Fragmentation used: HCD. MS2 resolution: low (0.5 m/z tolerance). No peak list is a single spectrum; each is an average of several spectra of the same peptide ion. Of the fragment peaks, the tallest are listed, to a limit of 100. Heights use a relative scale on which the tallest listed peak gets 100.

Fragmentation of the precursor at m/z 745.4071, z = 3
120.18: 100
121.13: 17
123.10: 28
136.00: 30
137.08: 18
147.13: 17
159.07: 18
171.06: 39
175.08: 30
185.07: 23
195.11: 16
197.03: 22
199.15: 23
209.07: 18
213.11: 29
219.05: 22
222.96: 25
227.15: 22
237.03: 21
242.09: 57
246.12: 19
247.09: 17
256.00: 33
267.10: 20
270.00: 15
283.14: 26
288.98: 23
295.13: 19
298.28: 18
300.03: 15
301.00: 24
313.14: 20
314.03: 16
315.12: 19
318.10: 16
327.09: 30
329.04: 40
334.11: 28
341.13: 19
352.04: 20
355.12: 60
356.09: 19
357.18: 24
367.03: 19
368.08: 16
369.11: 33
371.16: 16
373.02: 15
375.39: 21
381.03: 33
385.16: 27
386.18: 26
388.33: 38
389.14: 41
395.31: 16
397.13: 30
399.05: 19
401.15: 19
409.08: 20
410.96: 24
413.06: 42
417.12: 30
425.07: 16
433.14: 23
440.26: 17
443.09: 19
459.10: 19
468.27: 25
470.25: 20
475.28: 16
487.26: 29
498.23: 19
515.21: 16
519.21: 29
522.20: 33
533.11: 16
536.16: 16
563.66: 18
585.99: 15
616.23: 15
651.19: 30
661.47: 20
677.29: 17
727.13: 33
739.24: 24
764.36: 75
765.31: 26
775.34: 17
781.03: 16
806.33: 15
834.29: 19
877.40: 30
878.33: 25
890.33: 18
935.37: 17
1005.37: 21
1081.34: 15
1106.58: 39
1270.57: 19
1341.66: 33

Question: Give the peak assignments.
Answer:
175.08 → y1
246.12 → y2
522.20 → y4
651.19 → y5
764.36 → y6
877.40 → y7
1005.37 → y8
1106.58 → y9
171.06 → b2
242.09 → b3
355.12 → b4
468.27 → b5
357.18 → y3-H2O
440.26 → a5
727.13 → y12²⁺ or b14-H2O²⁺
120.18 → F immonium
136.00 → Y immonium
356.09 → b4 13C
765.31 → y6 13C

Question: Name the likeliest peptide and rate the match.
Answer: VAALLPESALYTQLLEFEAR
Match confidence: very high, 99%

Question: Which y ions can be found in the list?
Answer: y1, y2, y4, y5, y6, y7, y8 and y9.

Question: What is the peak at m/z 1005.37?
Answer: The peak at m/z 1005.37 is y8: the last 8 residues (QLLEFEAR), charge 1+.

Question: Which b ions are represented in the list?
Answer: b2, b3, b4 and b5.

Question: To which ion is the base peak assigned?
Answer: It is F immonium at m/z 120.18: the immonium ion of phenylalanine.